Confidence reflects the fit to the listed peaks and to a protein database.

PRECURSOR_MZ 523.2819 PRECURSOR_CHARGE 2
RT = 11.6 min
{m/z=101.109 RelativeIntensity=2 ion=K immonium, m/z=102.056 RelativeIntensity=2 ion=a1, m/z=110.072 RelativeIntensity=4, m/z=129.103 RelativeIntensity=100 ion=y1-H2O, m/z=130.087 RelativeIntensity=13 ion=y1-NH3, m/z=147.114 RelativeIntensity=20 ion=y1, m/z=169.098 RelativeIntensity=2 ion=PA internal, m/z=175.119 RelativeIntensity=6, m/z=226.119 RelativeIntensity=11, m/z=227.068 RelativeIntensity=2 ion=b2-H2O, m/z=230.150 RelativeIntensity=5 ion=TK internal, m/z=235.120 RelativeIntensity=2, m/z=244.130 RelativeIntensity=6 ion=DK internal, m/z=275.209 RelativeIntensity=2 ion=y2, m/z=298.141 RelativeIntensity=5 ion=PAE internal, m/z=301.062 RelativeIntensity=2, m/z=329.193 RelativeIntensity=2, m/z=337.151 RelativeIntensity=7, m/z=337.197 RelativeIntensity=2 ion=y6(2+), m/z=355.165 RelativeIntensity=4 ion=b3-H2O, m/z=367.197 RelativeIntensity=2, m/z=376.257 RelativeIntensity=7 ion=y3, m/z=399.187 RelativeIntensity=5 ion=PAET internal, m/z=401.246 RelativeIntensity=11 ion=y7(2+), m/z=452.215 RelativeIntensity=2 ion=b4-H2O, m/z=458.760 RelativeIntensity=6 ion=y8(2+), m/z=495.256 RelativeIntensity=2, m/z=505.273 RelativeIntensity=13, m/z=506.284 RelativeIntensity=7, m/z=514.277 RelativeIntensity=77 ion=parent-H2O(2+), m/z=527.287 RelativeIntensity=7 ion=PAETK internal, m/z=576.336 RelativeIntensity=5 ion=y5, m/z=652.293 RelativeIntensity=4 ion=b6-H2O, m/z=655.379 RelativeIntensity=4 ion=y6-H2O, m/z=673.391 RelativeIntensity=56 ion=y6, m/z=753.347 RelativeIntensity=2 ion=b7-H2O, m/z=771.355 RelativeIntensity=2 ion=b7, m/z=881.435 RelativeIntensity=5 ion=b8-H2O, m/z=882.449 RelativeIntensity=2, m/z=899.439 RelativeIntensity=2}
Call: EDKPAETKK
Conf.: firm
Molecular formula: C44H76N12O17
Calculated monoisotopic mass: 1044.5451 Da
Mass error: +3.9 ppm
Matched intensity: 85%
Bond coverage: 7 of 8
Protein match: LIM domain and actin-binding protein 1 (LIMA1, Q9UHB6)
Protein positions: 519-527
Species: Homo sapiens

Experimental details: This one is from Homo sapiens. Sample details: material: cell line; clinical group: cervical cancer; strain: ME180. For digestion, trypsin was used. Ion dissociation was performed by HCD.